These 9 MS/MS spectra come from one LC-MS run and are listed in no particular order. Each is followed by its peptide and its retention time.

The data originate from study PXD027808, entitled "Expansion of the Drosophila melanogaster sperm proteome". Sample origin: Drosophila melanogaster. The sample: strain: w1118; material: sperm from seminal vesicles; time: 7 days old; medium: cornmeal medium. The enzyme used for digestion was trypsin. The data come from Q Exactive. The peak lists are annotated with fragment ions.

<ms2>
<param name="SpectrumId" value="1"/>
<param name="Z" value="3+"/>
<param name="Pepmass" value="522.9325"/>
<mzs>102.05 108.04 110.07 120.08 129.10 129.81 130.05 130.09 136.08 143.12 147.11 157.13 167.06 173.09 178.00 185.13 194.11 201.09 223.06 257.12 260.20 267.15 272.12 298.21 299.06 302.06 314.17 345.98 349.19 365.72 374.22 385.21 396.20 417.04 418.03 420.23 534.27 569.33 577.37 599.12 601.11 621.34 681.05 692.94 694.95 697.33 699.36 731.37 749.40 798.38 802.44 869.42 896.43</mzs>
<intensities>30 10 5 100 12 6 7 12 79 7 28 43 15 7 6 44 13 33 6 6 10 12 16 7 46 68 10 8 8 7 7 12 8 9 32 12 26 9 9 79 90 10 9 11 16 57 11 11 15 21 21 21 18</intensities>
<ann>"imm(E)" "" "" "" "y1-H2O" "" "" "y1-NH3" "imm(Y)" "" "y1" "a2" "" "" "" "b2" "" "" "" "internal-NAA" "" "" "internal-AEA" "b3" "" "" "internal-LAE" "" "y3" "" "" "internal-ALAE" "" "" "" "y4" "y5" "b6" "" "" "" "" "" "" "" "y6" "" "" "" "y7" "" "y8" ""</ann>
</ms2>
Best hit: LALAEAEATYNAAMK
How sure: near certain
RT (min): 68.7

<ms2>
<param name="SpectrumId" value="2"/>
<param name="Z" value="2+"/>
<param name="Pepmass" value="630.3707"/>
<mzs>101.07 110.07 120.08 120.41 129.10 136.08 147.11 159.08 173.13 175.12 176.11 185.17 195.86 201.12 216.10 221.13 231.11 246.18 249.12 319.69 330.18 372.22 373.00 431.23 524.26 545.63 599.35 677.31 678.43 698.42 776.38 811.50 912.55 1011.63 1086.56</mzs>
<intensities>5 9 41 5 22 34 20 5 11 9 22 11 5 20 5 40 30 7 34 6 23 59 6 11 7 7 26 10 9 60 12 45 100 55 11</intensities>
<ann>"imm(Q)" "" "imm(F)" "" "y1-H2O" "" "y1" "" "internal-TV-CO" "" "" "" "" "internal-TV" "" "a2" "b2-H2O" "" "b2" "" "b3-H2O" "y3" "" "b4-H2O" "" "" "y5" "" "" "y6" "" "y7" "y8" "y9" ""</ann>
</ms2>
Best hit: FTVTLVNLPQK
How sure: near certain
RT (min): 68.5

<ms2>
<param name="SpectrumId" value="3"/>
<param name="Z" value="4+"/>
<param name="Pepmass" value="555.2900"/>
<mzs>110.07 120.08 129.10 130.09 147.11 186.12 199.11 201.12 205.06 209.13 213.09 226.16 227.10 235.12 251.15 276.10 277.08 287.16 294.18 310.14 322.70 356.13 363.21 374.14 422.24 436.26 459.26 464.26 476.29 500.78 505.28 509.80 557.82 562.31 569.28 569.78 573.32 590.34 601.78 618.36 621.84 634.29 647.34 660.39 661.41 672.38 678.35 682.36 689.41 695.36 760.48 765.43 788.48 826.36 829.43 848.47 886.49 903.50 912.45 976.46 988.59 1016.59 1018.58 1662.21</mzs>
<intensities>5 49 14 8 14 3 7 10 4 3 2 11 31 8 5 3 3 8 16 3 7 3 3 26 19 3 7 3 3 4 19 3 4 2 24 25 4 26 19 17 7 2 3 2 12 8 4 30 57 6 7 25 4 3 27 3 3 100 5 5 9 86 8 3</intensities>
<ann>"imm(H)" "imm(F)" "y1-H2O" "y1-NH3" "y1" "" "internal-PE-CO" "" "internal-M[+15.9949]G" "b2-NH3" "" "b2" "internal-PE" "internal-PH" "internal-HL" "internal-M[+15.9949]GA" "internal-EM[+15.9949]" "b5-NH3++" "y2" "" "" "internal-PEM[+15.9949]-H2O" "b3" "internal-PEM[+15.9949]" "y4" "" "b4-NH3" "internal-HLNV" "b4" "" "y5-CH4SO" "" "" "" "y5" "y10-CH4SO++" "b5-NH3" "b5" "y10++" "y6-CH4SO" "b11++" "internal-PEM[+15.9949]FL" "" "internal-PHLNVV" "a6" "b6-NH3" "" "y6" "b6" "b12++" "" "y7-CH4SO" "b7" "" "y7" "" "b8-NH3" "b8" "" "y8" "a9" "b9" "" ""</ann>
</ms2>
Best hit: KPHLNVVDLPEM[+15.9949]FLM[+15.9949]GAFK
How sure: near certain
RT (min): 92.3

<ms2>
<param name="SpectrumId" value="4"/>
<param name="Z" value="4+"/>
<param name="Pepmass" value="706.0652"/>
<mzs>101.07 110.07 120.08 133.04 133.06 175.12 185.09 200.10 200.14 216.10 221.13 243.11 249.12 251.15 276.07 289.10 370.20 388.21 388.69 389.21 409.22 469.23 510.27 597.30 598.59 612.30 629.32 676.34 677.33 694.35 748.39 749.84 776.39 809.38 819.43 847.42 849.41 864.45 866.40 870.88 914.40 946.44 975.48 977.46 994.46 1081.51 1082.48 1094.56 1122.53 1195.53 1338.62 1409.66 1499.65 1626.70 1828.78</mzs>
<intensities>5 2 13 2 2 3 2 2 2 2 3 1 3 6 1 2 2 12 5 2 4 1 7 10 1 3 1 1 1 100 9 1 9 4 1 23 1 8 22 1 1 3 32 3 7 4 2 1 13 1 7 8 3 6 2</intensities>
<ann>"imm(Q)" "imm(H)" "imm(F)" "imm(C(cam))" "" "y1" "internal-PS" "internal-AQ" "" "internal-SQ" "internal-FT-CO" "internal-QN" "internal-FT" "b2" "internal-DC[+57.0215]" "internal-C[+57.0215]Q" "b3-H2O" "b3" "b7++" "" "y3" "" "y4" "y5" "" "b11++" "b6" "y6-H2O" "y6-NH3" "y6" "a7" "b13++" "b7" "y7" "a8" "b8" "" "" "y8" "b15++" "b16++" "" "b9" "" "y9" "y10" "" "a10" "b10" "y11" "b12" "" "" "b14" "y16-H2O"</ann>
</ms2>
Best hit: IHHPSGFAQFTDC[+57.0215]QNSQGDPSTSFR
How sure: near certain
RT (min): 65.3

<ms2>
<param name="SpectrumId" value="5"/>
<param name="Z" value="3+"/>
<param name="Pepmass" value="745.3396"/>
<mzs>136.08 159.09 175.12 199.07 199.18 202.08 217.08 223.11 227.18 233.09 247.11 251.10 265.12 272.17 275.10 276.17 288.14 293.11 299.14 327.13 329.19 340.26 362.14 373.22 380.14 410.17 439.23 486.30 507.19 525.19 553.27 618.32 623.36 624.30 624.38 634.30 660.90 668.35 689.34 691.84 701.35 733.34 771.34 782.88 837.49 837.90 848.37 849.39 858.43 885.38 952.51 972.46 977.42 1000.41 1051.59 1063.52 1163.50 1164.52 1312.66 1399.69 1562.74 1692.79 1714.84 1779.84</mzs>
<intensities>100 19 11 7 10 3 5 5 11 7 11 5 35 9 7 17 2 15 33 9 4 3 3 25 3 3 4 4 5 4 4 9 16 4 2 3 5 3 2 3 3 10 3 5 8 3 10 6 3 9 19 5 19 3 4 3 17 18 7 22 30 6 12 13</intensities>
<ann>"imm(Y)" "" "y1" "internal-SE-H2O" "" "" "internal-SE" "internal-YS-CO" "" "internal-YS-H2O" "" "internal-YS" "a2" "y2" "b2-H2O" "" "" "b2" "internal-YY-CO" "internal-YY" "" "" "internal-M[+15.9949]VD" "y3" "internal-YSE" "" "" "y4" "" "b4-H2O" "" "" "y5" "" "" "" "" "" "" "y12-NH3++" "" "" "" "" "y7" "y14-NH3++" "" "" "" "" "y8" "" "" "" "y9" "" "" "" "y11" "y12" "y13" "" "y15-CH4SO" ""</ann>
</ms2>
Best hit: EYYSEYSNM[+15.9949]VDTLHITPR
How sure: near certain
RT (min): 62.6

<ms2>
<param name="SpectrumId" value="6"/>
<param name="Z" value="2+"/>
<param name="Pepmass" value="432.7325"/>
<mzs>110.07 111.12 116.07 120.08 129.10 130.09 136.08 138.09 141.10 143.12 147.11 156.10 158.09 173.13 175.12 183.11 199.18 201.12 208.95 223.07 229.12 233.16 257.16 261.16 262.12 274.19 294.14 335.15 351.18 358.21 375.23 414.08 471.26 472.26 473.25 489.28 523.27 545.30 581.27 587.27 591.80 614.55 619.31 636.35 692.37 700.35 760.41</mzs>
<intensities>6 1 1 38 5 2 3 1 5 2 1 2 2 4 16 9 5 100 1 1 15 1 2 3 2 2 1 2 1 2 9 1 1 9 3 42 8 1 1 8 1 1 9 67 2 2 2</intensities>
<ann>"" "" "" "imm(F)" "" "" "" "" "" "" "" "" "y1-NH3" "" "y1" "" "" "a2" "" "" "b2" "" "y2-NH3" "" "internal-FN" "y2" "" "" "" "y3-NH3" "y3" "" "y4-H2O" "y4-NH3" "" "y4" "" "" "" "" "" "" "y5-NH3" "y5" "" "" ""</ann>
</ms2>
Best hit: DLFNTVR
How sure: near certain
RT (min): 58.4

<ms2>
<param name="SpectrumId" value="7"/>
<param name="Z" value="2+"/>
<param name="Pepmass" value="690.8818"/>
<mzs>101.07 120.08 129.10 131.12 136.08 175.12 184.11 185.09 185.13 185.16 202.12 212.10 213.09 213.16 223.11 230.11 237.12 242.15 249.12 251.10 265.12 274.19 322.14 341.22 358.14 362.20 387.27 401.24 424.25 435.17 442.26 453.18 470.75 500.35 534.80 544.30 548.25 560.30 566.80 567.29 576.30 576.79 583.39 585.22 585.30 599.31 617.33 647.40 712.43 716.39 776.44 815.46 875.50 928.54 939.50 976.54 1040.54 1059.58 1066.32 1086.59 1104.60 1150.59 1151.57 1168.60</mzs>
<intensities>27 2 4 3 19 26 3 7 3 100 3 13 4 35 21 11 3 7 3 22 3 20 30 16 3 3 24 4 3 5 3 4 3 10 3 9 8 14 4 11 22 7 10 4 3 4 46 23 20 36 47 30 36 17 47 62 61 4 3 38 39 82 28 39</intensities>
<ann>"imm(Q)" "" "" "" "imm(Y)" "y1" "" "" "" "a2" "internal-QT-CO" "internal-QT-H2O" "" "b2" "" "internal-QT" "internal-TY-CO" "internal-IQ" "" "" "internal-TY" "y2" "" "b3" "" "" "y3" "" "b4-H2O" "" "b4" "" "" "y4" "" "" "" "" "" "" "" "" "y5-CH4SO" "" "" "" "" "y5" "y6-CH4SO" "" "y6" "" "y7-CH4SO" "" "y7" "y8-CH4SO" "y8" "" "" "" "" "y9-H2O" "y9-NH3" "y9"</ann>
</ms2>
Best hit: VIQTYEM[+15.9949]IIVR
How sure: near certain
Probably mixed in: SYAMLVVGPTGTGK/2 at m/z 690.87, with 251.10 -> b2, 322.14 -> b3, 362.20 -> y4, 453.18 -> b4, 560.30 -> y6, 617.33 -> y7, 716.39 -> y8, 815.46 -> y9
RT (min): 62.5

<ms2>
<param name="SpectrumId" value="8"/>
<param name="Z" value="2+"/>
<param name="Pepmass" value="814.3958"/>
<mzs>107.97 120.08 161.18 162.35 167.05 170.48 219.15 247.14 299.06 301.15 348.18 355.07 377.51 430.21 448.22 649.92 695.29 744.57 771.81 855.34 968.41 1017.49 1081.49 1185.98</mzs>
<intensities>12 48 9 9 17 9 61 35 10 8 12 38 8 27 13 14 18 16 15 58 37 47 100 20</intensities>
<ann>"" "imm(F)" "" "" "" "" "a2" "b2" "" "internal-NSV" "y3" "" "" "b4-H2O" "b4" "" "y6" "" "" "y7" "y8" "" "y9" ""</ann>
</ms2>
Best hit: VFNSVLIC[+57.0215]M[+15.9949]EASNK
How sure: near certain
RT (min): 60.5

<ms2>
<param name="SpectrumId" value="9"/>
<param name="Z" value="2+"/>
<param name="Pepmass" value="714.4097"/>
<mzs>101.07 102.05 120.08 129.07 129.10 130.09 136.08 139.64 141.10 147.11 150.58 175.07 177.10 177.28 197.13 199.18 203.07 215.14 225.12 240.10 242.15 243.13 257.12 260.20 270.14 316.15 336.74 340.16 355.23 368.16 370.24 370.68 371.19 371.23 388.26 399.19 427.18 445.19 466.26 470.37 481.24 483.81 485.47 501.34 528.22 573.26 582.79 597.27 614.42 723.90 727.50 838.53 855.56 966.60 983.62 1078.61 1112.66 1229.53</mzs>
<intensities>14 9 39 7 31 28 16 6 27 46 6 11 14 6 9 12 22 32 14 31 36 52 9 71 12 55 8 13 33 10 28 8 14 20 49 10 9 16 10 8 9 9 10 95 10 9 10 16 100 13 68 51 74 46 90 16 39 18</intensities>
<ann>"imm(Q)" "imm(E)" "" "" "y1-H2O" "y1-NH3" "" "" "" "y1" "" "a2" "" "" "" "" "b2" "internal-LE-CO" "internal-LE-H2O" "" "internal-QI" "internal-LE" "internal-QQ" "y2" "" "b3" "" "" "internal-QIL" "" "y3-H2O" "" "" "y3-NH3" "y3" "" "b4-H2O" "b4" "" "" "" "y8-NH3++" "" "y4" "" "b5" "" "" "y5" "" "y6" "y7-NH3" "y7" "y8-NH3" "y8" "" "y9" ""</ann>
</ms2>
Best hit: SDLEQQILLQLK
How sure: near certain
RT (min): 80.7